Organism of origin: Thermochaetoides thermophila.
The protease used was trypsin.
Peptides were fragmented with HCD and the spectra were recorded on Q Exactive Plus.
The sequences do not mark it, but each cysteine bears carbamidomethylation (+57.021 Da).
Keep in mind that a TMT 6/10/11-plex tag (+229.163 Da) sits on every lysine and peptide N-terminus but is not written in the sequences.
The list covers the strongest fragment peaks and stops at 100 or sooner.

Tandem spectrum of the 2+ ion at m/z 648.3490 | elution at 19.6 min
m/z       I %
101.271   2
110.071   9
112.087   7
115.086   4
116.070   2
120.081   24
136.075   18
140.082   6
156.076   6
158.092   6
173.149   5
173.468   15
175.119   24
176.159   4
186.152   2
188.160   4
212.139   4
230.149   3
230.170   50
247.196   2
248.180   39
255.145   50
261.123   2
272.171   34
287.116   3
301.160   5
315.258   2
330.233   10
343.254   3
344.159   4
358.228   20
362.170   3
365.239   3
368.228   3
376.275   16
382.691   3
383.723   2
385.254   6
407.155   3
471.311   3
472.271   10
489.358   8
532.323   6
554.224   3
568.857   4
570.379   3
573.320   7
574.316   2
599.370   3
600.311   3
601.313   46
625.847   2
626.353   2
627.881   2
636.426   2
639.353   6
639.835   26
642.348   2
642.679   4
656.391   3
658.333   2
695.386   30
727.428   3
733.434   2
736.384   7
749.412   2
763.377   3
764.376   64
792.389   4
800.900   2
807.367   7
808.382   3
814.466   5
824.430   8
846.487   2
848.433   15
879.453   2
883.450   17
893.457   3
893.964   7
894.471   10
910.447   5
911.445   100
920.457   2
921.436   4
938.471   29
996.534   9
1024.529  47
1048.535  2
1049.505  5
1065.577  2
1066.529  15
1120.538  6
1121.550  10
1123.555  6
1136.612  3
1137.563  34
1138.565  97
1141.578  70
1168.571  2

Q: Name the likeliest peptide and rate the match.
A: QNEYFIPR 0.99

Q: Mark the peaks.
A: imm(R-NH3) at 112.087; imm(F) at 120.081; imm(Y) at 136.075; y1-NH3 at 158.092; y1 at 175.119; tag ion at 230.170; y2-NH3 at 255.145; y2 at 272.171; a1 at 330.233; b1 at 358.228; y3-NH3 at 368.228; y3 at 385.254; int NEY at 407.155; b2 at 472.271; y4 at 532.323; int NEYF at 554.224; a3 at 573.320; b3 at 601.313; parent-NH3^2+ at 639.835; y5 at 695.386; a4 at 736.384; b4 at 764.376; y6 at 824.430; a5 at 883.450; b5 at 911.445; y7-H2O at 920.457; y7-NH3 at 921.436; y7 at 938.471; a6 at 996.534; b6 at 1024.529

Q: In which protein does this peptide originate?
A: Uncharacterized protein (CTHT_0011700, G0S0Y7, Chaetomium thermophilum), residues 7 to 14.

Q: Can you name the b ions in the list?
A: b1, b2, b3, b4, b5 and b6.